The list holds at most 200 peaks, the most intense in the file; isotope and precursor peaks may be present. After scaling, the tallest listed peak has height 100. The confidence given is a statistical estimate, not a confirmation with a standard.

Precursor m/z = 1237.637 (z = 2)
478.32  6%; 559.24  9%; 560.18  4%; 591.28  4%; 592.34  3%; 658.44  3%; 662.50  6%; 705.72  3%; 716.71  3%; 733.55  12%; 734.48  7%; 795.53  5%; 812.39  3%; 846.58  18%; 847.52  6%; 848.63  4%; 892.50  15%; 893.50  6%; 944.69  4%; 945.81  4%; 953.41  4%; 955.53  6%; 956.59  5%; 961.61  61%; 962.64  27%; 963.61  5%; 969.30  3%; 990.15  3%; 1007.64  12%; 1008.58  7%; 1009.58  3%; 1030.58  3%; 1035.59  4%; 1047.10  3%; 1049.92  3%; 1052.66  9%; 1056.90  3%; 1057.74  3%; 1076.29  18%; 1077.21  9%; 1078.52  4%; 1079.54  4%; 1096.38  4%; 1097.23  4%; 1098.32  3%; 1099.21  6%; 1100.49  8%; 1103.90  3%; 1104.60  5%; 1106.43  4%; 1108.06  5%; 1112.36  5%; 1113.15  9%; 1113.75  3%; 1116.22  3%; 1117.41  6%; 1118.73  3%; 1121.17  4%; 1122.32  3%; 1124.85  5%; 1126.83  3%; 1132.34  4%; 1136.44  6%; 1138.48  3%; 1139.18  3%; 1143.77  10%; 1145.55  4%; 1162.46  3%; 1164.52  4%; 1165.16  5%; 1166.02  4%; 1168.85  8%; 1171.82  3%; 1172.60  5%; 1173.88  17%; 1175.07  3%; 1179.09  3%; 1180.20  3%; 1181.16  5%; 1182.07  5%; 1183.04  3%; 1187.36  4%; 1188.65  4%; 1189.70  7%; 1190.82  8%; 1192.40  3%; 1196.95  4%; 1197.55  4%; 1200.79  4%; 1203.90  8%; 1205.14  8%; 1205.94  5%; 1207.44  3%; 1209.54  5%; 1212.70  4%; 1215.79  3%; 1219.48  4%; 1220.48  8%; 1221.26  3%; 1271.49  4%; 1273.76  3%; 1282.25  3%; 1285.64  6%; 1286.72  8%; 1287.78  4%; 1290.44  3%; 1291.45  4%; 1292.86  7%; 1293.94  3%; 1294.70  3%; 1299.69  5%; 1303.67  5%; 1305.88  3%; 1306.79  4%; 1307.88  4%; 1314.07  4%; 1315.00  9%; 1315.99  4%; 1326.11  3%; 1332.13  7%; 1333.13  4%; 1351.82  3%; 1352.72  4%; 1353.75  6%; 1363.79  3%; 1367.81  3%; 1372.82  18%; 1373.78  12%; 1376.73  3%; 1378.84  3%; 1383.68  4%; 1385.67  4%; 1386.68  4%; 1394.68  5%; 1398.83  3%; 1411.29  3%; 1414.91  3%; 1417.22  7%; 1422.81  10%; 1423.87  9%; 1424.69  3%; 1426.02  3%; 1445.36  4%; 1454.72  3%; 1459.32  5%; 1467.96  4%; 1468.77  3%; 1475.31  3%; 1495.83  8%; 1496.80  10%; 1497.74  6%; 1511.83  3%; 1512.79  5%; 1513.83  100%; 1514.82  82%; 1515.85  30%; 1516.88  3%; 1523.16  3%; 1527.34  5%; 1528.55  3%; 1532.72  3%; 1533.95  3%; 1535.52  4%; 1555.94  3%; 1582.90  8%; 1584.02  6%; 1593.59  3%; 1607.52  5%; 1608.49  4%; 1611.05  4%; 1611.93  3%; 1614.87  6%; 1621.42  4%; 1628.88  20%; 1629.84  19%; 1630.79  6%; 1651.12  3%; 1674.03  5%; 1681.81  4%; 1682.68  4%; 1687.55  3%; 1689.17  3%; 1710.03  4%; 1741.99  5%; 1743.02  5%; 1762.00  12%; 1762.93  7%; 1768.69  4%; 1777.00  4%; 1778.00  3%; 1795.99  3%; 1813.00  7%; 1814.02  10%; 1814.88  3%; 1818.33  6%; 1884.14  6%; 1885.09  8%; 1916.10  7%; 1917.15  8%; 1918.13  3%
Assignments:
559.24 → y7
658.44 → y8 +V
795.53 → y9 +H
892.50 → y10 +P
1052.66 → y11 +C[Carbamidomethyl]
1189.70 → y12 +H
1513.83 → y15 +PNL
1628.88 → y16 +D
1741.99 → y17 +I
1813.00 → y18 +A
478.32 → b4
662.50 → b6 +LA
733.55 → b7 +A
846.58 → b8 +I
961.61 → b9 +D
1422.81 → b13
1582.90 → b14 +C[Carbamidomethyl]
1916.10 → b17 +PHV
1495.83 → y15-H2O
1496.80 → y15-NH3
560.18 → y7 13C
734.48 → b7 13C
847.52 → b8 13C
893.50 → y10 13C
962.64 → b9 13C
1423.87 → b13 13C
1497.74 → y15-NH3 13C
1514.82 → y15 13C
1584.02 → b14 13C
1629.84 → y16 13C
1743.02 → y17 13C
1917.15 → b17 13C
Call: LHLNLAAIDPNLHC[Carbamidomethyl]PHVGPSGGGK
Match probability: 99%
PTMs: carbamidomethylation on C14; Taxon: Chlamydomonas reinhardtii; Order taken from the database: L1-N4, L5-A6, P10-L12, G18-K24

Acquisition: Taxon: Chlamydomonas reinhardtii. Experimental condition: run type: fraction series; strain: UTEX 2337 (cell wall-less); material: whole cells; extract: nuclear extract (CelLytic PN kit); method: size exclusion fractionation (BioSep-SEC-s4000), Orbitrap Fusion; fraction: 34. Protease for the digest: trypsin. Fragments were measured at unit resolution, so match them within 0.5 m/z.